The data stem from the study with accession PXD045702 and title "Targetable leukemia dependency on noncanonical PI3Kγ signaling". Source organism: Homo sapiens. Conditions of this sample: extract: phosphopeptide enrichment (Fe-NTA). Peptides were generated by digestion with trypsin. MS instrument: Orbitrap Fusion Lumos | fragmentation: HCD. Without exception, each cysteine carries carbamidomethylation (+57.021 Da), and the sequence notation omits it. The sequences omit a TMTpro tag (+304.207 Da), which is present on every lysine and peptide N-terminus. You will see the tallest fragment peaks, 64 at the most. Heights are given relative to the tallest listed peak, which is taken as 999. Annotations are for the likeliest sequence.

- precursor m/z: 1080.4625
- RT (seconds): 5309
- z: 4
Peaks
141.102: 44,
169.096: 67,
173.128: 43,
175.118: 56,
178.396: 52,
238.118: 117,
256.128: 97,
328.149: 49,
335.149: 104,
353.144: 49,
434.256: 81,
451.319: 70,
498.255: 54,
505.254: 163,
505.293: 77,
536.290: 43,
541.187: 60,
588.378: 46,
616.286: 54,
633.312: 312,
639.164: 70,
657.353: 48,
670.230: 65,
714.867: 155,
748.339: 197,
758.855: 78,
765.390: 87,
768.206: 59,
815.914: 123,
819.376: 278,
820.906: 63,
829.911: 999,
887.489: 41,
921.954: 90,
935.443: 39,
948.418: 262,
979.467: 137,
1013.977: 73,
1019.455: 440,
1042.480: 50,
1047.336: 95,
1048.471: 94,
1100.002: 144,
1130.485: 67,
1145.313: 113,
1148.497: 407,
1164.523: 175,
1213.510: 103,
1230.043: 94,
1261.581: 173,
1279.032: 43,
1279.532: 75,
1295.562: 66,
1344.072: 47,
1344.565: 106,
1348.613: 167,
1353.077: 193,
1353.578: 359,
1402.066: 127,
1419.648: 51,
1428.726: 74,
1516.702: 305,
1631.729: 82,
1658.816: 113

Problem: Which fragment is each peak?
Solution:
m/z 141.102: int AP-CO
m/z 169.096: int AP
m/z 175.118: y1+
m/z 238.118: int PAS-H2O
m/z 256.128: int PAS
m/z 328.149: int TEP
m/z 335.149: y2+
m/z 434.256: b1+
m/z 498.255: int PASLE
m/z 505.254: y4+
m/z 505.293: b2+
m/z 536.290: b7++
m/z 616.286: y5-NH3+
m/z 633.312: y5+
m/z 639.164: int PSDS(+79.97)GD
m/z 657.353: b9++
m/z 714.867: b10++
m/z 748.339: y6+
m/z 758.855: y14++
m/z 765.390: b11++
m/z 819.376: y7+
m/z 820.906: b12-H2O++
m/z 829.911: b12++
m/z 887.489: b5+
m/z 921.954: b14++
m/z 948.418: y8+
m/z 979.467: b15++
m/z 1013.977: b16-H3PO4++
m/z 1019.455: y9+
m/z 1042.480: b17-H3PO4++
m/z 1100.002: b18-H3PO4++
m/z 1130.485: y10-H2O+
m/z 1148.497: y10+
m/z 1164.523: b19-H3PO4++
m/z 1213.510: b19++
m/z 1230.043: b20-H3PO4++
m/z 1261.581: y11+
m/z 1279.032: b20++
m/z 1279.532: b20++ M+1
m/z 1295.562: b21-H3PO4++
m/z 1348.613: y12+
m/z 1353.077: b22-H3PO4++
m/z 1353.578: b22-H3PO4++ M+1
m/z 1402.066: b22++
m/z 1419.648: y13+
m/z 1428.726: b10+
m/z 1516.702: y14+
m/z 1631.729: y15+
m/z 1658.816: b12+

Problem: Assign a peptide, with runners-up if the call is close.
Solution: EAPERPSLEDTEPSDS(+79.97)GDEMMDPASLEAEADQGLCR, 0.95

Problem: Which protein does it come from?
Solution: Non-structural maintenance of chromosomes element 4 homolog A (NSMCE4A, Q9NXX6), residues 48 to 83.